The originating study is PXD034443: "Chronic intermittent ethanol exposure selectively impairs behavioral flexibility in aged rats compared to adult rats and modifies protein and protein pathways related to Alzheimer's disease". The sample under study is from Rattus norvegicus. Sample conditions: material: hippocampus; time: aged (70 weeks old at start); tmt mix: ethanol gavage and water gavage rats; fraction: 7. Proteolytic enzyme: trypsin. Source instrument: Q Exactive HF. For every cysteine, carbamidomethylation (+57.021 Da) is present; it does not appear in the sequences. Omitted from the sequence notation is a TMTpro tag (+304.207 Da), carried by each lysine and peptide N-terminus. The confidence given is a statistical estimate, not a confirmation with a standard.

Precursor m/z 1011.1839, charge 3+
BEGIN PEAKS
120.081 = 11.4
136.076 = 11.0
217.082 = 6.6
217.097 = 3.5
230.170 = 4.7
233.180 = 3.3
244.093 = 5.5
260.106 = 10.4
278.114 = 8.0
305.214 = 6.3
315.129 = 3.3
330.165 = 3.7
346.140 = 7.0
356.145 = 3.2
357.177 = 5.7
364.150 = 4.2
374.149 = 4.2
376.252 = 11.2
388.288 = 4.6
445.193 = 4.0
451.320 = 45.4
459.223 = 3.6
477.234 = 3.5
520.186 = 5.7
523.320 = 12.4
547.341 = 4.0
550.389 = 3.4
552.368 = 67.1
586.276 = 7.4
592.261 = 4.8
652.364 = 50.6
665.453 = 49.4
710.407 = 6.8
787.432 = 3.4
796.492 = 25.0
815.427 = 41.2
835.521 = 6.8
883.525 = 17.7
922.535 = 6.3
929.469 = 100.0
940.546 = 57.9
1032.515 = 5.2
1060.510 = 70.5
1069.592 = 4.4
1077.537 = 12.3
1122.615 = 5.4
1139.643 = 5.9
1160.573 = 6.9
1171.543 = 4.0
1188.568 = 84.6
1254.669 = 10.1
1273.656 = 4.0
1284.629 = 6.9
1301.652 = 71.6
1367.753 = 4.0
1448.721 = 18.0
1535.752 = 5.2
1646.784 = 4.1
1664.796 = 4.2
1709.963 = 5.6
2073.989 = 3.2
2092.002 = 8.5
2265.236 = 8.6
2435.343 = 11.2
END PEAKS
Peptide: AFEYNMQIFSELDQAGSMLTK (0.99)
Modified residues: only the fixed ones; Theoretical neutral mass: 3030.5328 Da; Precursor mass error: -1.0 ppm; Intensity explained: 90%; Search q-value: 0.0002; Source protein: Heme oxygenase 2 (Hmox2, P23711); Protein positions: 225-245; Taxon: Rattus norvegicus
Ion assignments: 120.08 = Imm-F, 136.08 = Imm-Y, 217.08 = internal SE, 244.09 = internal DQ, 260.11 = internal MQ, 278.11 = internal YN, 305.21 = intact tag, 315.13 = internal DQA, 330.17 = internal SEL, 346.14 = internal FSE-H2O, 357.18 = internal LDQ, 364.15 = internal FSE, 374.15 = internal NMQ, 376.25 = b1, 445.19 = internal SELD, 451.32 = y1, 477.23 = internal IFSE, 523.32 = b2, 552.37 = y2, 652.36 = b3, 665.45 = y3, 787.43 = a4, 796.49 = y4, 815.43 = b4, 883.53 = y5, 922.54 = y6-H2O, 929.47 = b5, 940.55 = y6, 1032.52 = a6, 1060.51 = b6, 1122.62 = y8-NH3, 1139.64 = y8, 1160.57 = a7, 1171.54 = b7-NH3, 1188.57 = b7, 1254.67 = y9, 1273.66 = a8, 1284.63 = b8-NH3, 1301.65 = b8, 1367.75 = y10, 1448.72 = b9, 1535.75 = b10, 1646.78 = b11-H2O, 1664.80 = b11, 2073.99 = b15-H2O, 2092.00 = b15